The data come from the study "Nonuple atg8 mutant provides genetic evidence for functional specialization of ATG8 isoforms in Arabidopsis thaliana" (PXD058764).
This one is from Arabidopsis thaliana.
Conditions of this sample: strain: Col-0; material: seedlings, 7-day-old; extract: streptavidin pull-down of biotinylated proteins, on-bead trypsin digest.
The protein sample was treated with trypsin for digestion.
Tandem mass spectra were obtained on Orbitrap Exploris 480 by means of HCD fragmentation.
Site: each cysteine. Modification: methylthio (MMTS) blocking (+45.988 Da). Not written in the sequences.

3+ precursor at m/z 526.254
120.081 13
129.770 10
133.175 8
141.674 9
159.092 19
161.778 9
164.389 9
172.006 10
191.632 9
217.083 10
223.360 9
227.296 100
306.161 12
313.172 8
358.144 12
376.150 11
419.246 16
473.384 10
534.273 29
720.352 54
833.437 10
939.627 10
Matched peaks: 306.16 [y(2)], 419.25 [y(3)], 534.27 [y(4)], 720.35 [y(5)], 833.44 [y(6)], 217.08 [b(2)], 358.14 [internal-PME], 159.09 [imm(W)]
What it could be:
  TDAPMEVIWDIMR, 0.99
PTMs: none; Elemental formula: C69H109N17O21S2; Calculated mass: 1575.7425 Da; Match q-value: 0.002